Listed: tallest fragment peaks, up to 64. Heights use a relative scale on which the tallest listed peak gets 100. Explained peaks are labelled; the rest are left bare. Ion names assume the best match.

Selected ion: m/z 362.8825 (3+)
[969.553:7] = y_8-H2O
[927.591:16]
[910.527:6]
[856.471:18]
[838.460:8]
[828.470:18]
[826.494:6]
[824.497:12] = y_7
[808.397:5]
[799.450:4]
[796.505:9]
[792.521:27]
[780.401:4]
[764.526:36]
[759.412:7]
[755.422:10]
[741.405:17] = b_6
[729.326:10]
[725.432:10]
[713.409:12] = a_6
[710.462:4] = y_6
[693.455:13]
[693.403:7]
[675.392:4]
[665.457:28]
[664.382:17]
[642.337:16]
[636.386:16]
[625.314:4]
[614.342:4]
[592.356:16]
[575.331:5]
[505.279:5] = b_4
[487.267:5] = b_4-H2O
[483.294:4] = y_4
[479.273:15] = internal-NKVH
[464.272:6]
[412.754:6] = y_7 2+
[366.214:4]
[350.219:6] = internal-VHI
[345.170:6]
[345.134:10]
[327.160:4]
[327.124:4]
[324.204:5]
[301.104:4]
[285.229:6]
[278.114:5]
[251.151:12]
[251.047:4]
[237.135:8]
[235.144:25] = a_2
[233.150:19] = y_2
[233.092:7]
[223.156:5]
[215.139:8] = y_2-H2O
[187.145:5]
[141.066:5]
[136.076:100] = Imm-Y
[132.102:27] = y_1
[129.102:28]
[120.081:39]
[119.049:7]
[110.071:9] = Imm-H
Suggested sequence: VYNKVHITL (confident)
Chemical formula: C51H83N13O13; Calculated monoisotopic mass: 1085.6233 Da; Error: +2.2 ppm; Explained intensity: 36%; Cleavages seen: 7 of 8; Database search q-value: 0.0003; Source protein: Pterin-4-alpha-carbinolamine dehydratase (PCBD1, P61457); Protein positions: 69-77; Order not shown by the fragments: V1-Y2

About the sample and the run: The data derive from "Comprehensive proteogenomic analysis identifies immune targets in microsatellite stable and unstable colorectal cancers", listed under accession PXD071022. Origin (species): Homo sapiens. Recorded for this sample: material: primary tumor tissue (large intestine); clinical group: colorectal adenocarcinoma; extract: HLA class I peptides (W6/32 immunoprecipitation). No digest: the peptides were measured without adding a protease. The instrument was Orbitrap Ascend.